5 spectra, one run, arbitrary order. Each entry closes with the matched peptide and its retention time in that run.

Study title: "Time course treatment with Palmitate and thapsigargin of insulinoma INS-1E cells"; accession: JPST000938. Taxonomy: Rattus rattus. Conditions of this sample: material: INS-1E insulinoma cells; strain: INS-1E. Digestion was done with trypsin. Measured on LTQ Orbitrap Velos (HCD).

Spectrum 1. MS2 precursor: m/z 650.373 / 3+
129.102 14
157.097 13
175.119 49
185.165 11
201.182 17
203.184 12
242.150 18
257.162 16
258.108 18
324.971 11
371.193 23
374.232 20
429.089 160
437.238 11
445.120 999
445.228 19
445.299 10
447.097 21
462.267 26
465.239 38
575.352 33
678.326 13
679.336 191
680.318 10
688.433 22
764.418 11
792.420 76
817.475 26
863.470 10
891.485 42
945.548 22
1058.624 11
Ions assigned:
y1 +R 175.12
y4 +STV 462.27
y5 +I 575.35
y6 +L 688.43
y7 +E 817.48
y8 +Q 945.55
y9 +I 1058.62
b1 +(itraq8)-C(cam) 465.24
b3 +VD 679.34
b4 +L 792.42
b5 +V 891.49
y2-NH3 257.16
a1 437.24
a4 764.42
internal IQE 371.19
Possible sequences:
1. (itraq8)-C(cam)VDLVIQELISTVR (near certain, 99%)
Elution time: 96.2 minutes

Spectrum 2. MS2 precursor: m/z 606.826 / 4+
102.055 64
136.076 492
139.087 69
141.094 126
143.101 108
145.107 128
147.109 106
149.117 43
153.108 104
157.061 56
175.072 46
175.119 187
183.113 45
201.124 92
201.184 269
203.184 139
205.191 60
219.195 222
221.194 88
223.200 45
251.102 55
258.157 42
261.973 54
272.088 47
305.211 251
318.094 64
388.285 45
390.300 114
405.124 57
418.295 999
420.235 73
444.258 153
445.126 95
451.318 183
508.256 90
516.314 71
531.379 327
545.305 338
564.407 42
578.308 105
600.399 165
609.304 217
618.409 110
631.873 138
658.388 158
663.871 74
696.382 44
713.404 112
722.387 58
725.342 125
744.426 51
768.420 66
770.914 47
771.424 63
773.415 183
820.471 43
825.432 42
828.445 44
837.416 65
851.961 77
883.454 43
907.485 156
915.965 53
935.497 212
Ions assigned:
y1 +R 175.12
y4 +SVM(ox) 508.26
y5 +T 609.30
y6 +L 722.39
y7 +D 837.42
y9(2+) +GK(itraq8) 663.87
b1 +(itraq8)-I 418.30
b2 +L 531.38
b3 +S 618.41
b5 +SD 820.47
b6 +D 935.50
b10(2+) 851.96
y2-CH4SO 258.16
y4-CH4SO 444.26
y5-CH4SO 545.31
y6-CH4SO 658.39
y7-CH4SO 773.42
y9-CH4SO(2+) 631.87
b3-H2O 600.40
a1 390.30
internal SS-H2O 157.06
internal SS 175.07
internal LS-H2O 183.11
internal LS 201.12
internal SDD 318.09
internal SSDD 405.12
internal DYGK(itraq8) 768.42
Imm-Y 136.08
whole tag 305.21
Possible sequences:
1. (itraq8)-ILSSDDYGK(itraq8)DLTSVM(ox)R (near certain, 99%)
Elution time: 60.4 minutes

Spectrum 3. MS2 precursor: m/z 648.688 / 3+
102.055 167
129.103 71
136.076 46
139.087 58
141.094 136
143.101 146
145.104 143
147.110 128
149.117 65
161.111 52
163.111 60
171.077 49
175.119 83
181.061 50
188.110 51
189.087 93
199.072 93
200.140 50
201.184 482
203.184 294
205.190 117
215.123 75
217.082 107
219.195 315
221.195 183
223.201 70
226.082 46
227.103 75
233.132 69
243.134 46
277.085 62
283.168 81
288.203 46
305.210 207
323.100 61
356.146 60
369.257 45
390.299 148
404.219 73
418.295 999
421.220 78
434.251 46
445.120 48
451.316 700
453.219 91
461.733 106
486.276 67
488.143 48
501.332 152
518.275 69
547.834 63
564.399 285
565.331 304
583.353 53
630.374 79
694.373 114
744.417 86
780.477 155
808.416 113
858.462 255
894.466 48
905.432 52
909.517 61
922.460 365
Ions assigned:
y1 +K(itraq8) 451.32
y2 +L 564.40
y4 +SE 780.48
y5 +E 909.52
b1 +(itraq8)-I 418.30
b2 +M(ox) 565.33
b3 +E 694.37
b4 +N 808.42
b5 +N 922.46
b2-CH4SO 501.33
b3-CH4SO 630.37
b4-CH4SO 744.42
b5-CH4SO 858.46
b5-NH3 905.43
a1 390.30
a5 894.47
Imm-E 102.06
whole tag 305.21
Possible sequences:
1. (itraq8)-IM(ox)ENNLESELK(itraq8) (near certain, 99%)
Elution time: 57.0 minutes

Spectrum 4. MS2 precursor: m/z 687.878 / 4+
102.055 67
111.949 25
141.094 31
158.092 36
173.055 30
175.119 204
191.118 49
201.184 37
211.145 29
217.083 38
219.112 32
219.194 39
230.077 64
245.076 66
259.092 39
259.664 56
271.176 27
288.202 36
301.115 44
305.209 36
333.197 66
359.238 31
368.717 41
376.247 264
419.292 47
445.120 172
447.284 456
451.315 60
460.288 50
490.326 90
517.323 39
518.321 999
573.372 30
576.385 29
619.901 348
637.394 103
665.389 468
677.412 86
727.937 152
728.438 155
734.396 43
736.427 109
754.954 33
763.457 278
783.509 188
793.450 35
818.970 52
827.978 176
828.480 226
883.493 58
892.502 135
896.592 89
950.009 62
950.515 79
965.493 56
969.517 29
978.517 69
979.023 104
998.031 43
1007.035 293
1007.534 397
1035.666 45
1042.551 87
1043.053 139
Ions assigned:
y1 +R 175.12
y2 +L 288.20
y3 +A 359.24
y4 +T 460.29
y5 +L 573.37
y7 +PL 783.51
y8 +L 896.59
y10(2+) +VR 576.39
y11(2+) +S 619.90
y12(2+) +D 677.41
y13(2+) +T 727.94
y14(2+) +A 763.46
y15(2+) +E 827.98
y16(2+) +E 892.50
y17(2+) +D 950.01
y18(2+) +G 978.52
y19(2+) +G 1007.04
y20(2+) +A 1042.55
b1 +(itraq8)-A 376.25
b2 +A 447.28
b3 +A 518.32
b4 +F 665.39
b5 +A 736.43
b6 +G 793.45
b8 +GD 965.49
y1-NH3 158.09
y2-NH3 271.18
y9-NH3 1035.67
y15-H2O(2+) 818.97
y16-H2O(2+) 883.49
y18-H2O(2+) 969.52
y19-H2O(2+) 998.03
a2 419.29
a3 490.33
a4 637.39
internal GD 173.06
internal AF-CO 191.12
internal LP 211.15
internal TD 217.08
internal AF 219.11
internal GGD 230.08
internal DE 245.08
internal EE 259.09
internal AGGD 301.12
Imm-E 102.06
whole tag 305.21
y13(2+) M+1 728.44
y15(2+) M+1 828.48
y17(2+) M+1 950.52
y18(2+) M+1 979.02
y19(2+) M+1 1007.53
y20(2+) M+1 1043.05
Possible sequences:
1. (itraq8)-AAAFAGGDEEATDSVRLPLLTALR (near certain, 99%)
Elution time: 79.3 minutes

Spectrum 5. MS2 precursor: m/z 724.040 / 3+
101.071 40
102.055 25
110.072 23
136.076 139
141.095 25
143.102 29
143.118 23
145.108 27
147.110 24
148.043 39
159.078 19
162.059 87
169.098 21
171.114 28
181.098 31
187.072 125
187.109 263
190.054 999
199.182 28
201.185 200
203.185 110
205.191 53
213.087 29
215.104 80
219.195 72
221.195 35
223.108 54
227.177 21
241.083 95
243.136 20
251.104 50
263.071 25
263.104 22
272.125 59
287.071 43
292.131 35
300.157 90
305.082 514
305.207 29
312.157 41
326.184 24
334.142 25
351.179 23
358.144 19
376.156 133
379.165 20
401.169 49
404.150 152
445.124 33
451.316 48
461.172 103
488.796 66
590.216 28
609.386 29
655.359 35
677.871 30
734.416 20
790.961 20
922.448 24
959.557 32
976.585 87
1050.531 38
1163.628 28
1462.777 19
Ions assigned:
y1 +K(itraq8) 451.32
y3 +GT 609.39
y6 +PNR 976.59
y6(2+) 488.80
y9(2+) +SYQ 677.87
y10(2+) +L 734.42
y11(2+) +L 790.96
b1 +(ac)-M(ox) 190.05
b2 +D 305.08
b3 +V 404.15
b4 +G 461.17
b5 +E 590.22
y6-NH3 959.56
b2-CH4SO 241.08
b2-H2O 287.07
a1 162.06
a3 376.16
internal GT 159.08
internal GE 187.07
internal DV-CO 187.11
internal LL-CO 199.18
internal DV 215.10
internal SY-CO 223.11
internal LL 227.18
internal EL 243.14
internal SY 251.10
internal DVG 272.13
internal YQ 292.13
internal GEL 300.16
internal SYQ 379.17
internal DVGE 401.17
Imm-Q 101.07
Imm-E 102.06
Imm-Y 136.08
Possible sequences:
1. (ac)-M(ox)DVGELLSYQPNRGTK(itraq8) (near certain, 99%)
Elution time: 64.8 minutes